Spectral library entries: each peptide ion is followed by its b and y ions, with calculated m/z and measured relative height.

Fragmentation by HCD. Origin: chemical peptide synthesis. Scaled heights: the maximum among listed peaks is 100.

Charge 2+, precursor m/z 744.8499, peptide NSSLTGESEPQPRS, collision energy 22
202.082   33 <b2>, 289.114   12 <b3>, 359.204   62 <y3>, 402.198   16 <b4>, 503.246   22 <b5>, 544.254   6 <y10^2>, 560.267   7 <b6>, 584.315   100 <y5>, 600.796   10 <y11^2>, 644.312   25 <y12^2>
687.828   11 <y13^2>, 689.310   32 <b7>, 692.329   12 <b13^2>, 713.358   27 <y6>, 776.342   8 <b8>, 800.390   86 <y7>, 905.385   29 <b9>, 929.432   21 <y8>, 986.454   83 <y9>, 1087.501   94 <y10>
1130.496   22 <b11>, 1200.585   15 <y11>, 1287.618   15 <y12>

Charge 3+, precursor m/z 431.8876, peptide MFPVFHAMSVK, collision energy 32
147.113   58 <y1>, 246.181   18 <y2>, 279.116   23 <b2>, 333.213   21 <y3>, 336.679   36 <y6^2>, 410.213   35 <y7^2>, 459.747   17 <y8^2>, 464.254   33 <y4>, 508.273   40 <y9^2>, 535.291   69 <y5>
581.807   4 <y10^2>, 672.350   64 <y6>, 819.418   100 <y7>, 918.487   30 <y8>

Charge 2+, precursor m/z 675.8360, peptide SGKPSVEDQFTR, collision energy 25
175.119   2 <y1>, 273.156   32 <b3>, 370.208   4 <b4>, 423.235   1 <y3>, 457.241   2 <b5>, 539.762   27 <y9^2>, 551.294   10 <y4>, 556.309   5 <b6>, 603.809   21 <y10^2>, 632.320   3 <y11^2>
666.321   5 <y5>, 685.352   2 <b7>, 795.363   9 <y6>, 800.378   5 <b8>, 894.432   3 <y7>, 981.464   6 <y8>, 1078.516   100 <y9>

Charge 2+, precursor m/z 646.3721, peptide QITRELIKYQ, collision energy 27
147.076   31 <y1>, 242.150   2 <b2>, 310.140   78 <y2>, 371.216   3 <b6^2>, 427.758   2 <b7^2>, 438.235   38 <y3>, 491.806   8 <b8^2>, 551.319   8 <y4>, 573.338   88 <b9^2>, 582.343   6 <y9^2>
628.341   7 <b5>, 664.403   2 <y5>, 741.425   19 <b6>, 793.445   1 <y6>, 854.509   80 <b7>, 982.604   100 <b8>, 1050.594   12 <y8>, 1145.668   14 <b9>, 1163.678   2 <y9>

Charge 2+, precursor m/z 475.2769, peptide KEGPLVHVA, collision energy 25
189.123   16 <y2>, 258.145   4 <b2>, 315.166   2 <b3>, 326.182   19 <y3>, 381.219   100 <b7^2>, 425.251   4 <y4>, 430.753   64 <b8^2>, 525.303   2 <b5>, 624.372   22 <b6>, 635.388   3 <y6>
692.409   22 <y7>, 761.430   32 <b7>, 821.452   19 <y8>

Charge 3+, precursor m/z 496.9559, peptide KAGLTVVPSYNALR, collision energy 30
175.119   5 <y1>, 288.203   2 <y2>, 359.240   5 <y3>, 370.245   4 <b4>, 410.719   57 <y7^2>, 460.253   2 <y8^2>, 471.293   9 <b5>, 473.283   12 <y4>, 570.361   74 <b6>, 636.346   20 <y5>
669.429   25 <b7>, 723.378   33 <y6>, 820.431   100 <y7>, 853.514   2 <b9>, 919.500   2 <y8>

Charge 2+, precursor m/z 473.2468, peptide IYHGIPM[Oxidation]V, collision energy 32
118.086   32 <y1>, 265.122   28 <y2>, 277.155   6 <b2>, 292.663   2 <b5^2>, 335.173   2 <y6^2>, 341.190   53 <b6^2>, 362.174   79 <y3>, 414.214   30 <b3>, 414.707   4 <b7^2>, 471.235   92 <b4>
584.319   100 <b5>, 669.339   9 <y6>, 681.372   11 <b6>, 828.407   20 <b7>

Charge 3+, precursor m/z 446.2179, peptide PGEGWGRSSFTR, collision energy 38
155.081   15 <b2>, 175.119   30 <y1>, 276.167   4 <y2>, 284.124   2 <b3>, 377.204   2 <y6^2>, 405.714   5 <y7^2>, 423.235   4 <y3>, 498.754   4 <y8^2>, 510.267   9 <y4>, 527.265   41 <y9^2>
591.786   16 <y10^2>, 597.299   22 <y5>, 620.297   100 <y11^2>

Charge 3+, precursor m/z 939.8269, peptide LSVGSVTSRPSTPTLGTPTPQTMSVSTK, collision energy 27
201.123   10 <b2>, 248.160   2 <y2>, 300.192   1 <b3>, 335.193   9 <y3>, 357.213   4 <b4>, 434.261   1 <y4>, 444.245   5 <b5>, 489.750   36 <y9^2>, 521.293   7 <y5>, 540.274   4 <y10^2>
543.314   4 <b6>, 586.817   2 <b12^2>, 588.800   38 <y11^2>, 639.324   12 <y12^2>, 644.361   2 <b7>, 652.333   4 <y6>, 685.867   11 <b14^2>, 742.409   5 <b15^2>, 753.381   10 <y7>, 770.920   10 <b16^2>
821.444   19 <b17^2>, 823.427   10 <y16^2>, 881.440   2 <y8>, 887.495   20 <b9>, 965.993   5 <y19^2>, 978.492   44 <y9>, 1044.044   4 <y20^2>, 1071.579   6 <b11>, 1079.540   9 <y10>, 1087.560   7 <y21^2>
1138.083   22 <y22^2>, 1172.627   22 <b12>, 1176.593   100 <y11>, 1187.618   12 <y23^2>, 1231.134   12 <y24^2>, 1259.645   21 <y25^2>, 1277.641   9 <y12>, 1309.179   4 <y26^2>, 1334.662   26 <y13>, 1352.695   4 <y27^2>
1370.727   6 <b14>, 1447.746   2 <y14>, 1483.812   7 <b15>, 1540.833   6 <b16>, 1641.881   20 <b17>, 1645.847   2 <y16>

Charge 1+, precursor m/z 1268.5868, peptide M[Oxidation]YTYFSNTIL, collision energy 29
311.106   100 <b2>, 412.154   71 <b3>, 575.217   58 <b4>, 722.285   70 <b5>, 809.317   30 <b6>, 857.440   8 <y7>, 923.360   21 <b7>, 1024.408   57 <b8>, 1137.492   15 <b9>

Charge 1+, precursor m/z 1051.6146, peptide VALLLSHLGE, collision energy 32
148.060   2 <y1>, 171.113   20 <b2>, 205.082   2 <y2>, 284.197   100 <b3>, 318.166   7 <y3>, 397.281   64 <b4>, 455.225   90 <y4>, 510.365   18 <b5>, 542.257   63 <y5>, 597.397   19 <b6>
655.341   26 <y6>, 734.456   74 <b7>, 768.425   10 <y7>, 847.540   48 <b8>, 881.509   6 <y8>, 904.561   15 <b9>, 952.546   3 <y9>